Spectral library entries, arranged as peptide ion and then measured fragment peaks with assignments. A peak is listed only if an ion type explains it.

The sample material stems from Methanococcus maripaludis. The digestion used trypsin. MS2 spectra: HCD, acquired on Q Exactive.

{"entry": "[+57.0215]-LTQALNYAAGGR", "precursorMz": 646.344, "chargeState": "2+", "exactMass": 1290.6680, "mz": [101.072,143.082,143.118,158.093,172.109,175.119,200.103,212.103,230.114,232.141,244.166,254.151,272.137,272.161,289.163,301.151,313.188,343.174,349.152,360.200,382.209,400.220,414.210,431.237,471.258,577.275,594.300,691.316,708.344,804.406,821.428,875.440,892.465,1003.500,1020.524,1103.560,1104.546,1121.572], "int": [0.05,0.01,1.00,0.01,0.02,0.05,0.03,0.02,0.04,0.02,0.11,0.11,0.01,0.12,0.05,0.03,0.02,0.02,0.01,0.09,0.08,0.06,0.01,0.11,0.09,0.01,0.11,0.02,0.24,0.01,0.25,0.01,0.36,0.10,0.43,0.02,0.02,0.22], "ann": ["immonium Q","int. AA","a1","y1-NH3","int. QA-CO","y1","int. QA","int. TQ-H2O","int. TQ","y2","a2","b2-H2O","y3-NH3","b2","y3","int. TQA","int. QAL","y4-NH3","int. NYA","y4","b3-H2O","b3","y5-NH3","y5","b4","y6-NH3","y6","y7-NH3","y7","y8-NH3","y8","y9-NH3","y9","y10-NH3","y10","y11-H2O","y11-NH3","y11"]}
Certainty: 85%

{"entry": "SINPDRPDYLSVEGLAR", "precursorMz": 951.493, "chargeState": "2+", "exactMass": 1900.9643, "mz": [157.109,158.093,173.129,175.120,201.124,229.130,246.156,315.168,327.131,369.190,399.235,416.262,545.305,644.373,679.369,679.862,683.349,688.372,731.407,785.899,794.411,842.921,844.492,851.432,895.428,942.485,1007.554,1058.495,1171.581,1201.620,1219.634,1258.609,1340.657,1357.680,1358.703,1458.727,1486.721,1543.731,1570.798,1656.825,1699.873,1727.860], "int": [0.03,0.06,0.16,0.44,0.12,0.11,0.04,0.06,0.03,0.06,0.04,0.48,0.03,0.03,0.04,0.06,0.17,1.00,0.09,0.12,0.19,0.16,0.07,0.05,0.83,0.23,0.80,0.04,0.06,0.04,0.41,0.05,0.05,0.11,0.04,0.08,0.26,0.06,0.07,0.04,0.05,0.13], "ann": ["y1-H2O","y1-NH3","a2","y1","b2","y2-NH3","y2","b3","int. NPD","int. PDR","y4-NH3","y4","y5","y6","y12-H2O++","y12-NH3++","b6","y12++","y7","y14-NH3++","y14++","y15-NH3++","y8","y15++","b8","prec-H2O++","y9","b9","b10","y11-H2O","y11","b11","b12-NH3","b12","y12-NH3","a13","b13","b14","y14-NH3","b15","a16","b16"]}
Certainty: 99%